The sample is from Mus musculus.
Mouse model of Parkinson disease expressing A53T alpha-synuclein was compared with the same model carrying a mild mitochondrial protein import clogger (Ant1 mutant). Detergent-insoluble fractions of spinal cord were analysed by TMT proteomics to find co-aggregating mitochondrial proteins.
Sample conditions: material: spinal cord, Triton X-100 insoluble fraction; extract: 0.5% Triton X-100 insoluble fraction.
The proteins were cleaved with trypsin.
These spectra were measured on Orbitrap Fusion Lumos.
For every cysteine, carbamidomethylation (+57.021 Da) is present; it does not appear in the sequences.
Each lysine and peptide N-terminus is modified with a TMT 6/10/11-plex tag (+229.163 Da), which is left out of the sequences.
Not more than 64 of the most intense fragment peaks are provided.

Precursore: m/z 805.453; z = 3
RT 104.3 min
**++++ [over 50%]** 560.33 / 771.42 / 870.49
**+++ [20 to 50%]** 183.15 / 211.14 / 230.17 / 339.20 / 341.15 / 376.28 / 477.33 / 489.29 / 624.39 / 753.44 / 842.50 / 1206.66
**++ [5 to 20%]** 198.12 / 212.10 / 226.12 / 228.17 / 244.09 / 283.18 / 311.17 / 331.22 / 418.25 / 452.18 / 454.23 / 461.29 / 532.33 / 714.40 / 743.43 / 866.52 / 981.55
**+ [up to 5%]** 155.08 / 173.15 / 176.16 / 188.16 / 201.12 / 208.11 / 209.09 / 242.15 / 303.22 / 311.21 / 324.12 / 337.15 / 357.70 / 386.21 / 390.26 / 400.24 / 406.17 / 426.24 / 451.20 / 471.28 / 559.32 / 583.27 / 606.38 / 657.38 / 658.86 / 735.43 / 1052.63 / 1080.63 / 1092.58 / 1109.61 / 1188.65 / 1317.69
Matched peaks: 376.28 (y1 +K), 477.33 (y2 +T), 624.39 (y3 +F), 753.44 (y4 +E), 866.52 (y5 +L), 981.55 (y6 +D), 1109.61 (y7 +Q), 1206.66 (y8 +P), 331.22 (b1 +T), 418.25 (b2 +S), 489.29 (b3 +A), 560.33 (b4 +A), 657.38 (b5 +P), 714.40 (b6 +G), 771.42 (b7 +G), 870.49 (b8 +V), 1080.63 (b10 +PL), 606.38 (y3-H2O), 735.43 (y4-H2O), 1092.58 (y7-NH3), 1188.65 (y8-H2O), 1317.69 (y9-NH3), 658.86 (y9-H2O++), 400.24 (b2-H2O), 471.28 (b3-H2O), 303.22 (a1), 390.26 (a2), 461.29 (a3), 532.33 (a4), 743.43 (a7), 842.50 (a8), 1052.63 (a10), 155.08 (internal PG), 183.15 (internal PL-CO), 198.12 (internal QP-CO), 211.14 (internal PL), 212.10 (internal PGG), 226.12 (internal QP), 242.15 (internal LQ), 244.09 (internal QD), 311.17 (internal PGGV), 339.20 (internal PLQ), 341.15 (internal PQD), 454.23 (internal PQDL), 583.27 (internal PQDLE), 230.17 (tag ion)
Top hit: TSAAPGGVPLQPQDLEFTK
Confidence: almost certain, 99%
Calculated monoisotopic mass: 2413.3259 Da
Share of listed intensity explained: 92%
Backbone bonds with an ion: 17 of 18
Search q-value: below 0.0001
Protein's organism: Mus musculus